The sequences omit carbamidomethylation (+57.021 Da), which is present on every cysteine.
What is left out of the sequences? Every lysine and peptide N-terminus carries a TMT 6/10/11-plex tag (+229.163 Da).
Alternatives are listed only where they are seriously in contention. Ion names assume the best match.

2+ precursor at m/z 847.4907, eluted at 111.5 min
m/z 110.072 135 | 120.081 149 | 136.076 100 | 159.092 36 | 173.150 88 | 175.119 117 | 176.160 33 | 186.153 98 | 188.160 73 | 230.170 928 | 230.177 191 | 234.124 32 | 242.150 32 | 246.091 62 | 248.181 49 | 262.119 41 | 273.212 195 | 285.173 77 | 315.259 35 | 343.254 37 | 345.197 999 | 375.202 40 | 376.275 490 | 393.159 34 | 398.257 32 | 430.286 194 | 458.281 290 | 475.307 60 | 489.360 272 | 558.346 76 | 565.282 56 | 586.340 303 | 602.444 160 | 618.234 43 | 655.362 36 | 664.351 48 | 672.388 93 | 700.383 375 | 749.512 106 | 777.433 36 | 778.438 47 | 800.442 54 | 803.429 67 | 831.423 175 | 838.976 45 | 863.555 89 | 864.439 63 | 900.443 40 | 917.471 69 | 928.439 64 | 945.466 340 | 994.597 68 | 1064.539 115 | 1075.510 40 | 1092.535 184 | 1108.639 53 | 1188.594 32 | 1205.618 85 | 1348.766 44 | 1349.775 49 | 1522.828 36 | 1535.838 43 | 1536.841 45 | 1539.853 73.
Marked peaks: 376.28 = y1, 489.36 = y2, 602.44 = y3, 749.51 = y4, 863.56 = y5, 994.60 = y6, 1108.64 = y7, 1349.78 = y9, 345.20 = b1, 458.28 = b2, 586.34 = b3, 700.38 = b4, 831.42 = b5, 945.47 = b6, 1092.54 = b7, 1205.62 = b8, 928.44 = b6-NH3, 1075.51 = b7-NH3, 1188.59 = b8-NH3, 430.29 = a2, 558.35 = a3, 672.39 = a4, 803.43 = a5, 917.47 = a6, 1064.54 = a7, 838.98 = p-NH3²⁺, 234.12 = int. NF-CO, 242.15 = int. IQ, 246.09 = int. NM, 262.12 = int. NF, 375.20 = int. NFL, 393.16 = int. MNF, 120.08 = immonium F, 230.17 = cleaved tag
Proposed sequence: DIQNMNFLLK
Confidence: 0.99
Molecular formula: C71[13C]8H130N16[15N]2O20S
Error: +1.8 ppm
Share of listed intensity explained: 75%
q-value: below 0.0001
Organism: Homo sapiens
Residues whose order the peaks leave open: none

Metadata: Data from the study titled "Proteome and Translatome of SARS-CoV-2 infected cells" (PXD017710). The sample comes from Homo sapiens. The sample was digested using trypsin. The mass spectrometer used was Q Exactive HF, with HCD as the fragmentation method.